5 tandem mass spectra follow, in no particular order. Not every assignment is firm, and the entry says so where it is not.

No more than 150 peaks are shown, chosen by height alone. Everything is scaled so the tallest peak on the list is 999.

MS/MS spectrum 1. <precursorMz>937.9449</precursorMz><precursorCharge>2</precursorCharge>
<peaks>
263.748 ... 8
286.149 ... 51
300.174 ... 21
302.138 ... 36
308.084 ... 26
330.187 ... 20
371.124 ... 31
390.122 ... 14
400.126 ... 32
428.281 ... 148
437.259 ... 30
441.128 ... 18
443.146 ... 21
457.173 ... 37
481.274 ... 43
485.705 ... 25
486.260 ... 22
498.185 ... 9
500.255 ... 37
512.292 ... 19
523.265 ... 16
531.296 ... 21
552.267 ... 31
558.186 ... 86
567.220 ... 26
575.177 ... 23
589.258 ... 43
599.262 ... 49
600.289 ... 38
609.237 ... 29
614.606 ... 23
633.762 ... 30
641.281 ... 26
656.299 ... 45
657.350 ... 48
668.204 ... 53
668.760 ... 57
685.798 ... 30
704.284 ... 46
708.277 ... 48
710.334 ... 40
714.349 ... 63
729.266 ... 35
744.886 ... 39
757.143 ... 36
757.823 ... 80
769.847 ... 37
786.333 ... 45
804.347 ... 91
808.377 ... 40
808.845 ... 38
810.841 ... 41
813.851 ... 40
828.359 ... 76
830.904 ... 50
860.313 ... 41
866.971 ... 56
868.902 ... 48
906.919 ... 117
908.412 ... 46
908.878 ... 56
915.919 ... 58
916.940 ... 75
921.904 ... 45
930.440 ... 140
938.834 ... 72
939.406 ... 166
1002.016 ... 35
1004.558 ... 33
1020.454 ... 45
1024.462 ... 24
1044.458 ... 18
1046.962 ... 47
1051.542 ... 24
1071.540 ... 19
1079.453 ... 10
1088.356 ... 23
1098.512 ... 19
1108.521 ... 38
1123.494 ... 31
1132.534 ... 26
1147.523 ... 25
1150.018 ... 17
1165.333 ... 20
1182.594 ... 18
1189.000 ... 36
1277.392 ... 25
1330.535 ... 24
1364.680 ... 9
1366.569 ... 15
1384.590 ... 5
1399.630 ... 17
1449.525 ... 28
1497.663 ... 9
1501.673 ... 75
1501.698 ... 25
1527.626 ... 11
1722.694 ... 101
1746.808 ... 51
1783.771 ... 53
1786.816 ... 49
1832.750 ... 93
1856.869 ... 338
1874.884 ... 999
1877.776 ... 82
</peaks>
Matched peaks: no ion series assigned
Peptide candidates: not identified

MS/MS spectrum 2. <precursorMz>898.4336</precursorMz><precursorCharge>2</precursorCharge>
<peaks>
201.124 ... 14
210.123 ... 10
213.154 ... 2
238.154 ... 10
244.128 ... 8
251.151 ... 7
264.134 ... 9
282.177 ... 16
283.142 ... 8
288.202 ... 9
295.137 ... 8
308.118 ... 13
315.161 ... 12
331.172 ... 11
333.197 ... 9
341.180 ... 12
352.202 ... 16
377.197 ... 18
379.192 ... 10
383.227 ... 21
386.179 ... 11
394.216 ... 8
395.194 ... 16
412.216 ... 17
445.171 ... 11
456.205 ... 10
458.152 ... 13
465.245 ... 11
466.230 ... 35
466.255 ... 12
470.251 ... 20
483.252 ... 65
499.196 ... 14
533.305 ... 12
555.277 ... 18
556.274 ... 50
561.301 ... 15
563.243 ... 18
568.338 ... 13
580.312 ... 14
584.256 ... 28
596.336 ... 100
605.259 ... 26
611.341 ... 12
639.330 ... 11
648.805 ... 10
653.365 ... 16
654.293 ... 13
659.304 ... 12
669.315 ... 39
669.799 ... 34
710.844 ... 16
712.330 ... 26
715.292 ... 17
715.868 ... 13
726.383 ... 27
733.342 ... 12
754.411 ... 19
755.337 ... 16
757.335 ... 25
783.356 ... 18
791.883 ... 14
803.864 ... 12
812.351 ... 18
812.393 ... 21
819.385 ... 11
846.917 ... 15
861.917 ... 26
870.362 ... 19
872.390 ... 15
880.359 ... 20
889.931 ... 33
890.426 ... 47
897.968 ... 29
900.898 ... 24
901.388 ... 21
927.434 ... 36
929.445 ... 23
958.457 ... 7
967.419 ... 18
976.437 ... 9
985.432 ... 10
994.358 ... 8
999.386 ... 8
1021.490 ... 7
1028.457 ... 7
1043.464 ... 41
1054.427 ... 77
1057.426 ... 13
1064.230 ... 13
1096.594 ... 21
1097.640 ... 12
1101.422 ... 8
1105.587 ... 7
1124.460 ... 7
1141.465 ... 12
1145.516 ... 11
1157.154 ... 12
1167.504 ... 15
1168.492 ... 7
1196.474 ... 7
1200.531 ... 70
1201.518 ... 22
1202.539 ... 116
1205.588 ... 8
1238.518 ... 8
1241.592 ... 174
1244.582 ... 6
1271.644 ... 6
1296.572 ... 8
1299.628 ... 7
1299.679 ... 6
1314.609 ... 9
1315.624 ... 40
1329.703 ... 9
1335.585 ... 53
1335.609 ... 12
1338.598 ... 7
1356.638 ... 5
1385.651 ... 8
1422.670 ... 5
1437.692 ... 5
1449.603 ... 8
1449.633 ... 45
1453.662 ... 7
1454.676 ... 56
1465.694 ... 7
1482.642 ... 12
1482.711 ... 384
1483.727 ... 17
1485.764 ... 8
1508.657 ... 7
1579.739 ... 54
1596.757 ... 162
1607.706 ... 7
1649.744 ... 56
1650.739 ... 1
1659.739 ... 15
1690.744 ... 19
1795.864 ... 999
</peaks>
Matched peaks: no ion series assigned
Peptide candidates: no reliable match

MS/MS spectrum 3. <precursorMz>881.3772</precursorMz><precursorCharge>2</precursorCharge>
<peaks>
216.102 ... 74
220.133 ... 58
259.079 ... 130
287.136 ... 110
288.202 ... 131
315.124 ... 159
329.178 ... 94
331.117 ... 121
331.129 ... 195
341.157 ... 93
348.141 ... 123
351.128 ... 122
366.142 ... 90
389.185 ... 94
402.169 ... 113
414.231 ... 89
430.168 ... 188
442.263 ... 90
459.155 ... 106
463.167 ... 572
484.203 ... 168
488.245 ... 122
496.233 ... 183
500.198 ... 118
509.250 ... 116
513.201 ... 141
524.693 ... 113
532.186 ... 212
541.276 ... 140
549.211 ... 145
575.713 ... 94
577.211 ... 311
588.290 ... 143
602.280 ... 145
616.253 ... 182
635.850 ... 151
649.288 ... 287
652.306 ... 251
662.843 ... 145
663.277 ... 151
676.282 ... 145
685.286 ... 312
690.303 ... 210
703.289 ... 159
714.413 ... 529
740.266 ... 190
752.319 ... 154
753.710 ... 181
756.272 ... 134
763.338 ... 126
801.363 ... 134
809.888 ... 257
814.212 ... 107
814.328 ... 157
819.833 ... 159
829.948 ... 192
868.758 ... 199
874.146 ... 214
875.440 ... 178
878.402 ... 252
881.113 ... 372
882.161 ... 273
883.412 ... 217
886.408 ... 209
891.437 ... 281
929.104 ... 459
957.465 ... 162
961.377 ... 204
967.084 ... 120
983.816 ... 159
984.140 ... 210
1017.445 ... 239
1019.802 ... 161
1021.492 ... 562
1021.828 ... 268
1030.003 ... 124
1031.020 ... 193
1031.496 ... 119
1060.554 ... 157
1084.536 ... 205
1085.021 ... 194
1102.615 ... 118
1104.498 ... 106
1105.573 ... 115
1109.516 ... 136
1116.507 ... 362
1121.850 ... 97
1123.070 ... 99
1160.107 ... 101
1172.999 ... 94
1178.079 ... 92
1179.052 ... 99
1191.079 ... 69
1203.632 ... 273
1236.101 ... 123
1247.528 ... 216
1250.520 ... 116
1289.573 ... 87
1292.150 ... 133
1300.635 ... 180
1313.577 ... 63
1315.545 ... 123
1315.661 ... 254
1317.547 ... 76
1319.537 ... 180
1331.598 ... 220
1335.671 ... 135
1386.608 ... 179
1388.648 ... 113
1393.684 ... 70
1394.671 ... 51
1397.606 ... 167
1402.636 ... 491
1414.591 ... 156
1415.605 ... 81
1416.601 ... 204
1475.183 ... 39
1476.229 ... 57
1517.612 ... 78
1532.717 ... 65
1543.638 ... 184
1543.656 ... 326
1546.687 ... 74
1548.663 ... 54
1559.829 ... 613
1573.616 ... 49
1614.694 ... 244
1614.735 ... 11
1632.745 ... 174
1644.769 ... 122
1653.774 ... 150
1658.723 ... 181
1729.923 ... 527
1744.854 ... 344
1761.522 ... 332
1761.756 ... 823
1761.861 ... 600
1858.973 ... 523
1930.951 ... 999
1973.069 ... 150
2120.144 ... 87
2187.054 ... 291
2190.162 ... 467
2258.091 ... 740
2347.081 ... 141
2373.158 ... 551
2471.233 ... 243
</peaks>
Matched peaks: no ion series assigned
Peptide candidates: no peptide assigned

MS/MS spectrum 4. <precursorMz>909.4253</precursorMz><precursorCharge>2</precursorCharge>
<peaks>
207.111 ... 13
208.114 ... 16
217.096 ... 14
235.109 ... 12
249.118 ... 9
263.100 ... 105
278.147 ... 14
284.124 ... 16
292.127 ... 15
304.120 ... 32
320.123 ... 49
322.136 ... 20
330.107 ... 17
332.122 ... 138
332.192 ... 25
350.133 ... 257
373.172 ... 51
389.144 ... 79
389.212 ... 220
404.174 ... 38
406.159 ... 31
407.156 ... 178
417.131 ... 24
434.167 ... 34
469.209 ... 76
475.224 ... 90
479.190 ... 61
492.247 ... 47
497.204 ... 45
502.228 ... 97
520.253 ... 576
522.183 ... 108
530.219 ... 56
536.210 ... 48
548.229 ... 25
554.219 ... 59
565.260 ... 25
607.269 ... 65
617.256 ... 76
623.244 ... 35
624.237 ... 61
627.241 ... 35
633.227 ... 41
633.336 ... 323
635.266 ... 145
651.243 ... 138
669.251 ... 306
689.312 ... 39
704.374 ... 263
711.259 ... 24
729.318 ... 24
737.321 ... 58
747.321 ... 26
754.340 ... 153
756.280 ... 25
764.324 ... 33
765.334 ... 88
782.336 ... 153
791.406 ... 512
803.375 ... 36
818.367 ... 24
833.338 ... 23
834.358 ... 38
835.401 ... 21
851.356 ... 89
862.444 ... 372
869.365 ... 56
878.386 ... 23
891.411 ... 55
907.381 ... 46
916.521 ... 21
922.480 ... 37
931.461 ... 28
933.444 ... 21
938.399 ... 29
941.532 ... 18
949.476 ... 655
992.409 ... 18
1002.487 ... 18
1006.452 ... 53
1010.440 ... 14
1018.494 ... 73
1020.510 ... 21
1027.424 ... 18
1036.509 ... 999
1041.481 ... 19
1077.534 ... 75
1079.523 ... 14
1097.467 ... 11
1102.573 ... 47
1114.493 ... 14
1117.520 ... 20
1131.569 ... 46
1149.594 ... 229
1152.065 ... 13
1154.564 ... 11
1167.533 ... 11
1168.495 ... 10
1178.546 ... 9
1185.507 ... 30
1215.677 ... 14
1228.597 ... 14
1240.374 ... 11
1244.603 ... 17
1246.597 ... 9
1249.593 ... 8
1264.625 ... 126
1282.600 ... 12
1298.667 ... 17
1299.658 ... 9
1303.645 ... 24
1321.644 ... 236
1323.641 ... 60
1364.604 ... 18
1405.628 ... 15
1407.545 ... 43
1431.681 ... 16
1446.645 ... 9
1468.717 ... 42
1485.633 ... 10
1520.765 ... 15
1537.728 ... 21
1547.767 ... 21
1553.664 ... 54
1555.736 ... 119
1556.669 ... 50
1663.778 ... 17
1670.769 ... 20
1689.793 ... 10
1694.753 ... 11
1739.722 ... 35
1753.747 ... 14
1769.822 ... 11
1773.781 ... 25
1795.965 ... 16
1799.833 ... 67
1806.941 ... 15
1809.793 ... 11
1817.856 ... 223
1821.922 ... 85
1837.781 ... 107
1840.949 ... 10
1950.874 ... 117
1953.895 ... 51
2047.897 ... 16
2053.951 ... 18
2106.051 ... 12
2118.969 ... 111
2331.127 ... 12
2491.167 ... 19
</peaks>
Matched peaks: no ion series assigned
Peptide candidates: not identified

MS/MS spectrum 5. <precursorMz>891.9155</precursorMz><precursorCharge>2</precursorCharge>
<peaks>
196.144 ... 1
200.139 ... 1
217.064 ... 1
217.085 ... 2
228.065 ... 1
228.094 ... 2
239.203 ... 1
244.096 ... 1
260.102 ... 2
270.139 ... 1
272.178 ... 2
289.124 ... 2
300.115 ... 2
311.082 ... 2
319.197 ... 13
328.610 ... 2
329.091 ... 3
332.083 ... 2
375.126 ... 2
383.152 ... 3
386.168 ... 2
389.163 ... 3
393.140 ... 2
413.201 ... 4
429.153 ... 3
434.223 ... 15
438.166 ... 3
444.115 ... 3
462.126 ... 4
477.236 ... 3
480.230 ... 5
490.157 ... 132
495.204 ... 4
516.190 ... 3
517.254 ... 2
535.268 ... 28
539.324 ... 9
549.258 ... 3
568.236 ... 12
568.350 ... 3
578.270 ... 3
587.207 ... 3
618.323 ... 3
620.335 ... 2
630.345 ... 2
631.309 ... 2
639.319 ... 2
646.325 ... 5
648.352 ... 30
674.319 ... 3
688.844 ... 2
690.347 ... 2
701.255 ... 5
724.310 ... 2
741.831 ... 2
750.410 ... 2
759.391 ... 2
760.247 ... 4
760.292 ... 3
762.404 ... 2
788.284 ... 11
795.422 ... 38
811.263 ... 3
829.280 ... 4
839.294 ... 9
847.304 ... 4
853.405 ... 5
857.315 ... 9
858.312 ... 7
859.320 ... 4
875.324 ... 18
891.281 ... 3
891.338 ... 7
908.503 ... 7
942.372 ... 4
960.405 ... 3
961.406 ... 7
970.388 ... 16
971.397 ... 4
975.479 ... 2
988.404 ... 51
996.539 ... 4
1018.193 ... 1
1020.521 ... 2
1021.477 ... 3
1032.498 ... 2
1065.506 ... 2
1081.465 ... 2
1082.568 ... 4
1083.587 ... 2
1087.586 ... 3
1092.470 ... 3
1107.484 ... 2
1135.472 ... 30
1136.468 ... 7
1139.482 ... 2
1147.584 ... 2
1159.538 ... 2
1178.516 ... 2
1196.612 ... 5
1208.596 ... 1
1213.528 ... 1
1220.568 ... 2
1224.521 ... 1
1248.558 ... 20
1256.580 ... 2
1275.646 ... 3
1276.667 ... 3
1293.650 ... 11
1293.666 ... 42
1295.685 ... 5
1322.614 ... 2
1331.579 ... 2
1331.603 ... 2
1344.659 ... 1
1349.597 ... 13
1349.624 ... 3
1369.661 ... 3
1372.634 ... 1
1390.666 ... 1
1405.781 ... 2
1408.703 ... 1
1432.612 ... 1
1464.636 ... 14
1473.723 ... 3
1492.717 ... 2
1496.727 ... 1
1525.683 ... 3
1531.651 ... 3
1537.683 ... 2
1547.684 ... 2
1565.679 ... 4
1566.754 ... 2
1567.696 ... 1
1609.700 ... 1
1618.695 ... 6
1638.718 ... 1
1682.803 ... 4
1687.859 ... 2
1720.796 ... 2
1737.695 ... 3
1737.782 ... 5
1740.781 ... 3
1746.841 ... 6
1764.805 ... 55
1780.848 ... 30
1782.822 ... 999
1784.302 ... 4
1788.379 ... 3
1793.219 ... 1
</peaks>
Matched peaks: y6 = 795.422 | y7 = 908.503 | y9 = 1082.568 | b7 = 701.255 | b8 = 788.284 | b9 = 875.324 | b10 = 988.404 | b9-18 = 857.315 | b10-18 = 970.388 | b15-18 = 1618.695 | a8 = 760.292 | a10 = 960.405 | p = 1782.822 | b9-18+i = 858.312 | b9-18+2i = 859.320 | b10-18+i = 971.397
Peptide candidates:
* (pyro)-QC(cam)ASSSPSSLPM(ox)TFRK [low]

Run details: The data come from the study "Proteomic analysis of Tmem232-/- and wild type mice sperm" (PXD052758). The sample under study is from Mus musculus. The study asks how loss of the transmembrane protein TMEM232 causes immotile, malformed sperm and male infertility in mice. Sperm from caudal epididymides of three Tmem232 knockout and three wild-type adult mice were compared by TMT-labelled quantitative proteomics. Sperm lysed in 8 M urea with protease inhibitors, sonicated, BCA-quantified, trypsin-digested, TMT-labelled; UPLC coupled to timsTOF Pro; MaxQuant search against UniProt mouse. The digesting enzyme was trypsin. Run on timsTOF Pro. Where isotope peaks gave a fragment's charge, it was converted to its singly charged m/z.